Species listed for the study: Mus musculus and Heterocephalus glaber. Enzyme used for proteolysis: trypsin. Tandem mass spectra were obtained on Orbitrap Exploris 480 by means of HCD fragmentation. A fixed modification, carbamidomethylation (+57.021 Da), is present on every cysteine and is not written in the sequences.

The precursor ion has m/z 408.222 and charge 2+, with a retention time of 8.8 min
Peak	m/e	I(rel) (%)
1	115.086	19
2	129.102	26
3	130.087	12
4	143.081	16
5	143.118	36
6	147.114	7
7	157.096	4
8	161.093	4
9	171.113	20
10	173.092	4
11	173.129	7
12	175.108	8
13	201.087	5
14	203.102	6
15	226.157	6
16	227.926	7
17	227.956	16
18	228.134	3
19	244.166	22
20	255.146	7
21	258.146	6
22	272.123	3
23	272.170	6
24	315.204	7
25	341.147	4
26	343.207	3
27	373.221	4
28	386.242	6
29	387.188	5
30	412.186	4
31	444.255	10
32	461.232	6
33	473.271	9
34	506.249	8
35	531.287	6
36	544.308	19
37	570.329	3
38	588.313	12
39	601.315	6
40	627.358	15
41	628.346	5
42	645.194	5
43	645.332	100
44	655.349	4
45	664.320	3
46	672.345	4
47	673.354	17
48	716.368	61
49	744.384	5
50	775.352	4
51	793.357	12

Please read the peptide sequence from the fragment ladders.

Precursor (2+) at m/z 408.222: neutral mass 814.429 Da.

y series, read from the C-terminus, beginning at water plus a proton (19.018):
y2 272.170: +253.152 = a gap (could be P + R, in either order)
y3 373.221: +101.051 = T
y4 444.255: +71.034 = A
y5 531.287: +87.032 = S
y6 588.313: +57.026 = G
y7 645.332: +57.019 = G
y8 716.368: +71.036 = A
From the last y ion to the whole peptide (MH+): 99.07 = V

b series read N-terminus first; origin at a proton (1.007):
b2 171.113: +170.106 = a gap (could be A + V, or G + L/I, in either order)
b3 228.134: +57.021 = G

Reading, N- to C-terminus: VAGGSAT<253.152> (unresolved stretches are given as masses).

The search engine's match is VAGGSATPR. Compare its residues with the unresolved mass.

253.152 Da is PR, whose residues add up to 253.154.
Total: 814.430 Da calculated, 814.429 Da from the precursor.

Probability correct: 0.99
Matched peaks:
ion	m/z
y2	272.170
y3	373.221
y4	444.255
y5	531.287
y6	588.313
y7	645.332
y8	716.368
b2	171.113
b3	228.134
y2-NH3	255.146
a2	143.118
int(AT)	173.092